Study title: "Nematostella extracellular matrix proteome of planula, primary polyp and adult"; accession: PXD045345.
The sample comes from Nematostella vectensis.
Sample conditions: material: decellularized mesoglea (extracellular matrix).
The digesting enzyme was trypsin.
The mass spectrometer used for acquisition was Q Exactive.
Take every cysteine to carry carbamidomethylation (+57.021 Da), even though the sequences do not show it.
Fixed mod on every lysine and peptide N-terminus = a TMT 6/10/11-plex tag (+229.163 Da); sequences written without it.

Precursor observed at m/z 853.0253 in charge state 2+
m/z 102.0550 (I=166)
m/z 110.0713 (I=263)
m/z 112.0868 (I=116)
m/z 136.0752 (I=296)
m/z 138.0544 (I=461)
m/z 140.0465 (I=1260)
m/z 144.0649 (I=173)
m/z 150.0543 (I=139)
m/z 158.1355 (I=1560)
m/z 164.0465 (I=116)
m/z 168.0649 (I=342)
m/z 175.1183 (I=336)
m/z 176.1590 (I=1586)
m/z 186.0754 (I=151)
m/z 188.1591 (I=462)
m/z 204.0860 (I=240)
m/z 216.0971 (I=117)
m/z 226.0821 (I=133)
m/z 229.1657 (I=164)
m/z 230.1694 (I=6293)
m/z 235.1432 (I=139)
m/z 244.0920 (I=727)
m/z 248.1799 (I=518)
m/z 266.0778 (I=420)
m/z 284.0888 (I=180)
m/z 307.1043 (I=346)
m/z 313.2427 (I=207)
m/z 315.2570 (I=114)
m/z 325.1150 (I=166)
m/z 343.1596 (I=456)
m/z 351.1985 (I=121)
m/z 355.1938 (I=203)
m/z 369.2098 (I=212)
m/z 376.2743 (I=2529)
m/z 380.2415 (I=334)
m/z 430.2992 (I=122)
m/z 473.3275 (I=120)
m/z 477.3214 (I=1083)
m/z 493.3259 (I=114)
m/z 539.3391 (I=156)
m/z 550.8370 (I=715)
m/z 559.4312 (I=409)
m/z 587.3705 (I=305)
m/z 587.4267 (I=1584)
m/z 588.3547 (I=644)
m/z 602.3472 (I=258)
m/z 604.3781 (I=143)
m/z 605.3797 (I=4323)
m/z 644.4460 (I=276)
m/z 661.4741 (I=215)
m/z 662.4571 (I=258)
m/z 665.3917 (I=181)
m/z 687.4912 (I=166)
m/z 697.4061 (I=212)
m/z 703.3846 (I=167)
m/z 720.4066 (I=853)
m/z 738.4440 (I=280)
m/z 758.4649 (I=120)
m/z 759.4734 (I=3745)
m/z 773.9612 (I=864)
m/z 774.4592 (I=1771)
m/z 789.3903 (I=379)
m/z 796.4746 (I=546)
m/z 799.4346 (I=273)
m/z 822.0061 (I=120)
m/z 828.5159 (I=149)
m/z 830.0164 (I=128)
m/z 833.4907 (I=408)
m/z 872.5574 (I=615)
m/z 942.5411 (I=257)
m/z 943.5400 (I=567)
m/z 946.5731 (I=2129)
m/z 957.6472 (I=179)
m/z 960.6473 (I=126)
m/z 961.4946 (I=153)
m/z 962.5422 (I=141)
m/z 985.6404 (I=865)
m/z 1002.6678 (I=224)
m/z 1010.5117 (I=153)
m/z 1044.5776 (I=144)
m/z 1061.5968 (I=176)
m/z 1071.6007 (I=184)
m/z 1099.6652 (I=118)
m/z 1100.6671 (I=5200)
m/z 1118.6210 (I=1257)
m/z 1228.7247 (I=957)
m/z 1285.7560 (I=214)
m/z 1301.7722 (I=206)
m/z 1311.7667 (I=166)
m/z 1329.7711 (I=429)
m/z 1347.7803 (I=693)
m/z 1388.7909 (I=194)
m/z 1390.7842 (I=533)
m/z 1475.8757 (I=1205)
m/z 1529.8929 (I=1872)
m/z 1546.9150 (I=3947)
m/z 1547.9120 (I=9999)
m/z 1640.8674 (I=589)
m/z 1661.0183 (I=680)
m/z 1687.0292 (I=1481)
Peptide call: KGDLLDQTK - 0.99
Modified residues: only the fixed ones; Formula: C67[13C]12H136N15[15N]3O22; Calculated monoisotopic mass: 1704.0390 Da; Mass error: -1.7 ppm; Matched intensity: 46%; Backbone bonds with an ion: 8 of 8; Protein: Talin (NEMVEDRAFT_v1g159935, A7RL15); Position in protein: 1774-1782; Protein's organism: Nematostella vectensis; Neutral mass: 1704.036 Da
Marked peaks:
ion	m/z
tag ion	230.1694
b6	1100.6671
y3	605.3797
b3	759.4734
y1	376.2743
y6	946.5731
b1	587.4267
y8	1118.6210
y2	477.3214
b7	1228.7247
b5	985.6404
y4	720.4066
b6²⁺	550.8370
y3-NH3	588.3547
b4	872.5574
b8	1329.7711
a1	559.4312
y5	833.4907
y3-H2O	587.3705
b2	644.4460
a8	1301.7722
b8²⁺	665.3917
a5	957.6472
y7	1061.5968
y4-NH3	703.3846
b8-H2O	1311.7667
y7-NH3	1044.5776
b5²⁺	493.3259